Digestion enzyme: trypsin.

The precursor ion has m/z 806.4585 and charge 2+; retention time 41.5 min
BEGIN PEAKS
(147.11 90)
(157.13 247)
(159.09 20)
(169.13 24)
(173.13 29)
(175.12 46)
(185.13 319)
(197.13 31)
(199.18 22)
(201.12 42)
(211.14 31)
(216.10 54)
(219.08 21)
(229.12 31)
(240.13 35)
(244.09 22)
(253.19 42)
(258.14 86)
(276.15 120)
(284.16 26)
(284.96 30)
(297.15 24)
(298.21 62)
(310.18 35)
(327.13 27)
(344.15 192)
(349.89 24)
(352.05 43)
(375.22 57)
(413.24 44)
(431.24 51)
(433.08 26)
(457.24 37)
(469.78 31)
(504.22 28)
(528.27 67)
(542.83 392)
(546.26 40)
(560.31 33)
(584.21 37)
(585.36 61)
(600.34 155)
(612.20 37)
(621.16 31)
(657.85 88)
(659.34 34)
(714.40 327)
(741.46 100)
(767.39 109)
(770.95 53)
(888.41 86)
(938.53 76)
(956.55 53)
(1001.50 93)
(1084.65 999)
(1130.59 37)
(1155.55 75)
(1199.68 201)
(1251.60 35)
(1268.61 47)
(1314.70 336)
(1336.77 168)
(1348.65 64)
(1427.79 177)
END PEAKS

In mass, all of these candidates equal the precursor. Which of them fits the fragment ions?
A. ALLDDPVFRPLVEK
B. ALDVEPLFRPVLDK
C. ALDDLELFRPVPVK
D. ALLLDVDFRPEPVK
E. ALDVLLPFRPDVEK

A (ALLDDPVFRPLVEK).

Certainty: 0.99
Ion assignments: 1084.65 = y9; 542.83 = y9²⁺; 1314.70 = y11; 714.40 = y12²⁺; 185.13 = b2; 157.13 = a2; 1199.68 = y10; 344.15 = int(LDD); 1427.79 = y12; 1336.77 = b12; 600.34 = y10²⁺; 276.15 = y2; 741.46 = y6; 147.11 = y1; 657.85 = y11²⁺; 258.14 = y2-H2O; 528.27 = b5; 298.21 = b3; 585.36 = y5; 375.22 = y3; 770.95 = y13²⁺; 413.24 = b4; 201.12 = int(LD-CO); 197.13 = int(PV); 211.14 = int(PL); 229.12 = int(LD); 169.13 = int(PV-CO)